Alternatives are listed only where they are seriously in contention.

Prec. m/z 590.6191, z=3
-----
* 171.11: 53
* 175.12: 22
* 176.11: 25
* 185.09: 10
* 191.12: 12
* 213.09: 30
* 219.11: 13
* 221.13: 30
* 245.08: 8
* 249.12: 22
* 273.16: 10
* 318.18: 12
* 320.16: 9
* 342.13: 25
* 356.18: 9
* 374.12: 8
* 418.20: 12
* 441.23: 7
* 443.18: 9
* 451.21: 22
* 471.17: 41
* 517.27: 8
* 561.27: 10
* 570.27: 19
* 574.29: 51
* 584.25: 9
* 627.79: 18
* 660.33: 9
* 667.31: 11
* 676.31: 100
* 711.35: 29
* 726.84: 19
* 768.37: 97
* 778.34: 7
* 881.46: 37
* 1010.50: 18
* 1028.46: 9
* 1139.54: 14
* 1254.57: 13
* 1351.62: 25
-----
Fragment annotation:
y(1) 175.12
y(3) 418.20
y(4) 517.27
y(5) 574.29
y(6) 711.35
y(6)^2 356.18
y(7) 768.37
y(8) 881.46
y(8)^2 441.23
y(9) 1010.50
y(10) 1139.54
y(10)^2 570.27
y(11) 1254.57
y(11)^2 627.79
y(12) 1351.62
y(12)^2 676.31
y(13)^2 726.84
b(2) 171.11
b(3) 318.18
y(10)-H2O^2 561.27
y(12)-H2O^2 667.31
int PD-CO 185.09
int AF-CO 191.12
int PD 213.09
int AF 219.11
int FT-CO 221.13
int DE 245.08
int FT 249.12
int AFT 320.16
int PDE 342.13
int DEE 374.12
int TPDE 443.18
int PDEE 471.17
int PDEEI 584.25
Assignment: VAFTPDEEIGHGVNER
Match confidence: 99%
Other contenders: none in contention
Chemical formula: C76H116N22O27 | Matched intensity: 91% | Cleavages seen: 13 of 15 | Organism: Ruegeria pomeroyi | Measured neutral mass: 1768.835 Da | Residues the ladder does not order: V1-A2, N14-E15

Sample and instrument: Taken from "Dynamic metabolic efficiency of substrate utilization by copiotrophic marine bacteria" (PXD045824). The study's record names Alteromonas macleodii and Ruegeria pomeroyi DSS-3. Recorded for this sample: strain: DSS-3; material: cells; medium: acetate. Protein digestion was performed with trypsin. Spectra were acquired on Orbitrap Fusion.